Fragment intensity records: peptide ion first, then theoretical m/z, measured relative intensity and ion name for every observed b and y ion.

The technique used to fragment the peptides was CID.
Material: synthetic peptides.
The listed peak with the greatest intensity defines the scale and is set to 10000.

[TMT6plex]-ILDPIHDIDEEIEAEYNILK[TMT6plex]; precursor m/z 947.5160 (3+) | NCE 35
301.726	100 <y3++>
343.254	300 <b1>
358.747	200 <y4++>
376.276	3301 <y1>
456.338	200 <b2>
459.784	100 <b6++>
489.360	3999 <y2>
517.298	900 <b7++>
571.365	2900 <b3>
573.840	600 <b8++>
602.444	1300 <y3>
604.840	300 <y8++>
631.353	1100 <b9++>
668.418	100 <b4>
695.874	1300 <b10++>
716.487	3201 <y4>
760.396	4199 <b11++>
781.502	800 <b5>
790.424	200 <y11++>
816.938	4299 <b12++>
847.938	400 <y12++>
879.550	3899 <y5>
881.459	4299 <b13++>
904.480	600 <y13++>
916.978	6201 <b14++>
918.561	1100 <b6>
981.499	4900 <b15++>
1008.593	2300 <y6>
1030.523	400 <y15++>
1033.588	300 <b7>
1063.031	4900 <b16++>
1079.630	1899 <y7>
1120.052	2400 <b17++>
1135.591	1400 <y17++>
1146.672	200 <b8>
1176.594	10000 <b18++>
1193.105	100 <y18++>
1208.672	2000 <y8>
1233.136	8799 <b19++>
1249.647	100 <y19++>
1261.699	300 <b9>
1321.756	700 <y9>
1390.742	100 <b10>
1450.799	200 <y10>
1519.784	200 <b11>
1579.842	200 <y11>
1632.868	200 <b12>
1694.869	200 <y12>
1761.911	100 <b13>

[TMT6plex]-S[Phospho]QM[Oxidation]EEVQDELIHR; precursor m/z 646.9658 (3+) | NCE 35
213.135	100 <y3++>
269.677	500 <y4++>
312.178	4299 <y2>
334.198	800 <y5++>
391.711	900 <y6++>
397.169	1200 <b1>
425.262	4600 <y3>
455.741	1700 <y7++>
505.275	4800 <y8++>
525.227	900 <b2>
538.346	4800 <y4>
569.796	2500 <y9++>
634.318	2500 <y10++>
667.389	3301 <y5>
672.263	2500 <b3>
707.835	3201 <y11++>
771.865	1100 <y12++>
782.416	10000 <y6>
801.305	4099 <b4>
882.889	5000 <b12++>
910.474	5898 <y7>
930.348	7700 <b5>
1009.543	1801 <y8>
1029.416	3799 <b6>
1138.585	2300 <y9>
1157.475	1000 <b7>
1272.502	600 <b8>
1401.544	300 <b9>
1627.712	100 <b11>

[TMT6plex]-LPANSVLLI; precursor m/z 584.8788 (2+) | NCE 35
245.186	3332 <y2>
343.254	2222 <b1>
358.270	1111 <y3>
811.488	4444 <b6>
924.572	10000 <b7>

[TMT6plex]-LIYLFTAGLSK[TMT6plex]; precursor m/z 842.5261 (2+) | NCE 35
343.254	5200 <b1>
376.276	1801 <y1>
456.338	6201 <b2>
463.308	4500 <y2>
576.392	1801 <y3>
619.402	7700 <b3>
633.413	8301 <y4>
704.450	5898 <y5>
732.486	7900 <b4>
805.498	7798 <y6>
879.554	5801 <b5>
952.567	10000 <y7>
980.602	3601 <b6>
1051.639	2900 <b7>
1065.651	5601 <y8>
1108.660	2800 <b8>
1221.745	2400 <b9>
1228.714	8901 <y9>
1308.776	1200 <b10>
1341.798	4800 <y10>

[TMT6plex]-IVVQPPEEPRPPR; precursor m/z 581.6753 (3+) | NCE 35
175.119	298 <y1>
311.693	10000 <y5++>
343.254	1343 <b1>
369.224	1940 <y3>
376.214	2837 <y6++>
442.323	1940 <b2>
489.262	746 <y8++>
537.788	4329 <y9++>
541.391	2686 <b3>
601.817	298 <y10++>
622.378	1045 <y5>
651.352	1343 <y11++>
669.450	6270 <b4>
687.901	2090 <b10++>
700.886	3730 <y12++>
751.421	298 <y6>
766.502	149 <b5>
784.954	746 <b12++>
863.555	298 <b6>
977.516	448 <y8>
992.598	1343 <b7>
1074.569	746 <y9>
1121.640	1791 <b8>

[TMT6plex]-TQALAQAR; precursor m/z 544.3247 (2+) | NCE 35
175.119	3201 <y1>
246.156	600 <y2>
315.190	300 <y6++>
331.218	3701 <b1>
374.215	1200 <y3>
379.219	100 <y7++>
445.252	2800 <y4>
459.276	3401 <b2>
530.314	7598 <b3>
558.336	1801 <y5>
629.373	3101 <y6>
643.398	10000 <b4>
714.435	7700 <b5>
757.432	7998 <y7>
842.493	8501 <b6>
913.530	6201 <b7>

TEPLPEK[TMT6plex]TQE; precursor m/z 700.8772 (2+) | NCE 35
231.098	100 <b2>
328.150	100 <b3>
441.234	400 <b4>
480.764	2200 <y6++>
512.797	200 <b7++>
585.832	10000 <y8++>
627.351	500 <b9++>
734.425	100 <y4>
960.520	2200 <y6>
1024.588	100 <b7>
1170.657	300 <y8>

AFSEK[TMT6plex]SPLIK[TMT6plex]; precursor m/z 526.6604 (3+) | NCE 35
219.113	400 <b2>
306.145	300 <b3>
350.252	10000 <y4++>
376.276	6001 <y1>
393.768	1400 <y5++>
396.726	700 <b5++>
435.187	200 <b4>
440.242	4099 <b6++>
488.769	1300 <b7++>
489.360	6499 <y2>
545.311	4500 <b8++>
572.397	1000 <y6++>
601.853	2900 <b9++>
602.444	4900 <y3>
636.918	800 <y7++>
680.434	2500 <y8++>
699.497	7598 <y4>
786.529	1100 <y5>
792.445	700 <b5>
879.477	3701 <b6>

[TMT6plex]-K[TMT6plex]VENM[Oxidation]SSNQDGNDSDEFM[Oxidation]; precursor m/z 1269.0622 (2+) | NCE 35
587.428	1053 <b1>
644.223	526 <y5>
686.497	526 <b2>
804.409	4211 <b10++>
815.539	2106 <b3>
889.941	526 <b12++>
929.582	1578 <b4>
930.315	3684 <y8>
947.454	8423 <b13++>
990.970	1578 <b14++>
1045.342	526 <y9>
1048.484	10000 <b15++>
1076.617	1053 <b5>
1113.005	5791 <b16++>
1163.649	1053 <b6>
1173.400	1053 <y10>
1186.539	8945 <b17++>
1250.682	1053 <b7>
1364.724	1578 <b8>
1492.783	1578 <b9>
1607.810	7368 <b10>
1608.542	3684 <y14>
1893.901	526 <b13>

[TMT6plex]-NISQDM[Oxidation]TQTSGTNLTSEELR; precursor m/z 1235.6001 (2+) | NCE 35
457.297	1666 <b2>
544.329	833 <b3>
633.320	833 <y5>
672.388	1666 <b4>
734.368	833 <y6>
787.415	10000 <b5>
847.452	833 <y7>
961.495	833 <y8>
1119.564	1666 <y10>
1163.556	1666 <b8>
1206.596	2500 <y11>
1307.644	2500 <y12>
1536.750	833 <y14>
1683.785	4167 <y15>

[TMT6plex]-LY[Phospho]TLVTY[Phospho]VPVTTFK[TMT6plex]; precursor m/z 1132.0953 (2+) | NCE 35
343.254	300 <b1>
376.276	1899 <y1>
510.818	200 <y7++>
523.344	1000 <y2>
586.284	800 <b2>
624.392	900 <y3>
632.333	100 <y8++>
682.857	400 <y9++>
687.332	700 <b3>
725.440	3000 <y4>
732.391	400 <y10++>
800.416	2200 <b4>
824.508	400 <y5>
839.457	300 <y12++>
899.484	3999 <b5>
921.561	10000 <y6>
960.972	500 <y13++>
1000.532	1400 <b6>
1020.629	2300 <y7>
1243.561	800 <b7>
1263.659	1500 <y8>
1342.630	4299 <b8>
1364.706	2000 <y9>
1439.683	200 <b9>
1463.775	1700 <y10>
1538.751	2000 <b10>
1576.859	700 <y11>
1677.907	500 <y12>
1740.846	200 <b12>
1887.915	300 <b13>
1920.936	200 <y13>